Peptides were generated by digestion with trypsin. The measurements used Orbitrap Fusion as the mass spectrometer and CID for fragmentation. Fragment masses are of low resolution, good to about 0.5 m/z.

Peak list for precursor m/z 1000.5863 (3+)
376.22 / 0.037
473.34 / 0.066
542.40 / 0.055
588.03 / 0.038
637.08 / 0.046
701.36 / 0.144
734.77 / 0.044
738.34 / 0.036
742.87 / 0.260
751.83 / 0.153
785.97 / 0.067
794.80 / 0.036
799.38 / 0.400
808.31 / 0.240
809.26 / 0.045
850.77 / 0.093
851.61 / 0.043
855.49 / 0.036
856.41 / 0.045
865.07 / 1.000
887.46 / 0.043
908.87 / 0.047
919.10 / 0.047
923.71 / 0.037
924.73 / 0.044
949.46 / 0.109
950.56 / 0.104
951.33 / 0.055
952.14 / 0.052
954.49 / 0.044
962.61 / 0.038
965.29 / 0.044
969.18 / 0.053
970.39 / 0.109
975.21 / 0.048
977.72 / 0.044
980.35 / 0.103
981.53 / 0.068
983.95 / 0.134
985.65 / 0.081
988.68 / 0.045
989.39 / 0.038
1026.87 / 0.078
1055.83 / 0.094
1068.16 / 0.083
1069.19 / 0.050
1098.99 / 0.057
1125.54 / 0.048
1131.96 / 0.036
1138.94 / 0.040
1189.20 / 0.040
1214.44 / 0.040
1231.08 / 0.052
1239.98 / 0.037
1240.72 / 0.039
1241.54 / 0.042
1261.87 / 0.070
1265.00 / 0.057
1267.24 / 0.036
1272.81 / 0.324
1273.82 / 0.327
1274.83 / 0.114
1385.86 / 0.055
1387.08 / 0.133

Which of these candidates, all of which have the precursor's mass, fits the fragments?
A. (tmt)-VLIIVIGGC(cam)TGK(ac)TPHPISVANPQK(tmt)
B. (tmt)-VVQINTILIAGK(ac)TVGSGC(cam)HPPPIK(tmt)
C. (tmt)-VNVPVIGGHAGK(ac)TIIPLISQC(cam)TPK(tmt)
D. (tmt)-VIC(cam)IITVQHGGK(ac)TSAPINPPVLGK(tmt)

(C)

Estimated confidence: 0.99
Peaks accounted for: 376.22: y1 +K(tmt) | 473.34: y2 +P | 949.46: y6 | 1272.81: y9 +PLI | 1385.86: y10 +I | 542.40: b3 +(tmt)-VNV | 738.34: b5 +PV | 701.36: b12(2+) | 751.83: b13(2+) +T | 808.31: b14(2+) +I | 742.87: b13-H2O(2+) or b13-NH3(2+) | 799.38: b14-H2O(2+) or b14-NH3(2+)